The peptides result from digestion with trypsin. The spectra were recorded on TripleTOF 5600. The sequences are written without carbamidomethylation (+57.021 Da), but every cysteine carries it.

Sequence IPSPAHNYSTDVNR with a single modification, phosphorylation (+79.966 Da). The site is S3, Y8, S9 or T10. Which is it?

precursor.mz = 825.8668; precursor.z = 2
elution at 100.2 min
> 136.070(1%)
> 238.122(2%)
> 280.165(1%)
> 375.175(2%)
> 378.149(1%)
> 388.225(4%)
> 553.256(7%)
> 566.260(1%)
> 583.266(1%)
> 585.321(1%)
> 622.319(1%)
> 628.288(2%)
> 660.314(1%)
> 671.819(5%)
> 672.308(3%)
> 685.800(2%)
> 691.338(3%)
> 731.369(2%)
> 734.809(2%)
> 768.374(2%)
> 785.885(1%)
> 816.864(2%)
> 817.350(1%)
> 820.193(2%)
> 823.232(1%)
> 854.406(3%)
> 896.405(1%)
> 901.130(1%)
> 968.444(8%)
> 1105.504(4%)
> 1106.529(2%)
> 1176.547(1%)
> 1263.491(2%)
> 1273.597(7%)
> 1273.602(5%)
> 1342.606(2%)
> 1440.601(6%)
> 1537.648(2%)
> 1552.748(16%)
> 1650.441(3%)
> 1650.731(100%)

The evidence from y9(2+) at 553.256, y8 at 968.444 and y11 at 1273.597 fits S3 and not Y8. For y9(2+) at 553.256, y8 at 968.444 and y11 at 1273.597, S3 gives a match and placement on S9 gives none. With the modification on S3 there is a fit to y9(2+) at 553.256, y8 at 968.444 and y11 at 1273.597; with it on T10 there is not. The modification resides on S3; written in full, IPS[Phospho]PAHNYSTDVNR.

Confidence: high
Peak identities:
1650.73,precursor
968.44,y8
1273.60,y11
553.26,y9(2+)
1440.60,y12
671.82,y12-98(2+)
1105.50,y9
388.23,y3
691.34,y6
854.41,y7
1537.65,y13
816.86,precursor-18(2+)
1342.61,y12-98
628.29,y11-18(2+)
1263.49,b11
1176.55,y10
280.17,b3-98
817.35,precursor-17(2+)
585.32,b6-98
378.15,b3
583.27,b11-98(2+)